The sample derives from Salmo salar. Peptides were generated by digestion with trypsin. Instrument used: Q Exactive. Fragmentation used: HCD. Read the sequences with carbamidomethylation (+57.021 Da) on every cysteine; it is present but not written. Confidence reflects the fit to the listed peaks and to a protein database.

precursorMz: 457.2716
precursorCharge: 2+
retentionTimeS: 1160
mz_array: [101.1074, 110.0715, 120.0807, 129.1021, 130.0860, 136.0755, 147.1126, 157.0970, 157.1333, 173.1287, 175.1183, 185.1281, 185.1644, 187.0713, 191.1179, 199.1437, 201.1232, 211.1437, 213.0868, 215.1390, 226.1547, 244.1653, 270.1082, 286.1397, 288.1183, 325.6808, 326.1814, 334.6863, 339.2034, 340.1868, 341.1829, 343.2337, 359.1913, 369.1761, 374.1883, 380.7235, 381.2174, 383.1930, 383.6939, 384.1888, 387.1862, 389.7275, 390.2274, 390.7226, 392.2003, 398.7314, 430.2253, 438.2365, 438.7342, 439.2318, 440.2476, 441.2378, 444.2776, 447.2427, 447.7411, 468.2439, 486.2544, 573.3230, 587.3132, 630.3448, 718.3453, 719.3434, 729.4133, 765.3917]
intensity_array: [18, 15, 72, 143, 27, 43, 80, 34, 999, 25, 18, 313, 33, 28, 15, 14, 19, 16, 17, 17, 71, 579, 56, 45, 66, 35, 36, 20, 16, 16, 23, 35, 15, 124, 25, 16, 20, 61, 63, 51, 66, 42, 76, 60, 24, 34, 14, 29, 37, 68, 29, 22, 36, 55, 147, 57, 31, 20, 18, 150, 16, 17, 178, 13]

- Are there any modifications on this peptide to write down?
  No, nothing to report.

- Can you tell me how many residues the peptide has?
  Its length is 9 residues.

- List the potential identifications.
  AIVGETVPK
Confidence: confident
Next best: none close

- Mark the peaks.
  157.1333 = a2, 244.1653 = y2, 185.1281 = b2, 729.4133 = y7, 630.3448 = y6, 129.1021 = y1-18, 147.1126 = y1, 226.1547 = y2-18, 387.1862 = internal VGET, 288.1183 = internal GET, 270.1082 = internal GET-18, 286.1397 = internal VGE, 444.2776 = y4, 343.2337 = y3, 157.0970 = internal VG, 187.0713 = internal GE, 130.0860 = y1-17, 173.1287 = internal TV-28, 573.3230 = y5, 201.1232 = internal TV, 101.1074 = imm(K)

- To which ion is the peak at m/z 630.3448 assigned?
  m/z 630.3448: y6, the last 6 residues (GETVPK), charge 1+.

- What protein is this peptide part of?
  Alpha-2-macroglobulin (LOC106612537, A0ABM3FAY5), residues 496 to 504 (other genes whose proteins hold it: 7).